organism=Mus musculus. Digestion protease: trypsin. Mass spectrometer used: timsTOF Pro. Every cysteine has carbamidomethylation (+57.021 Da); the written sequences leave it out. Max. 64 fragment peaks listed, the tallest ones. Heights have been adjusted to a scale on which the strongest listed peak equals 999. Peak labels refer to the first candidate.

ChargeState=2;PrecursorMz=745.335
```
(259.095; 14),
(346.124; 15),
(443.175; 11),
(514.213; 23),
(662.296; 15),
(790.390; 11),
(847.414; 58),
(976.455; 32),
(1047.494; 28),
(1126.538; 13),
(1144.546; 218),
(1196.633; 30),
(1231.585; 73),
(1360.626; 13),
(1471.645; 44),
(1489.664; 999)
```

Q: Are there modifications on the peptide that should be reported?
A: Yes, the peptide carries formylation on the N-terminus.

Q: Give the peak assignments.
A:
662.296: y5
790.390: y6
847.414: y7
976.455: y8
1047.494: y9
1144.546: y10
1231.585: y11
1360.626: y12
259.095: b2
346.124: b3
443.175: b4
514.213: b5
1126.538: y10-H2O
1489.664: parent

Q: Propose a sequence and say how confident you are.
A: (+27.99)-TESPAEGKEQEEK (probable, 85%); or T(+27.99)ESPAEGKEQEEK (outside chance, 5%)

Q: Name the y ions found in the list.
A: y5, y6, y7, y8, y9, y10, y11 and y12.

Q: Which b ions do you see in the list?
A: b2, b3, b4 and b5.

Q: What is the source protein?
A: Matrin-3 (Matr3, Q8K310), residues 617 to 629; it is shared, with other genes numbering 1.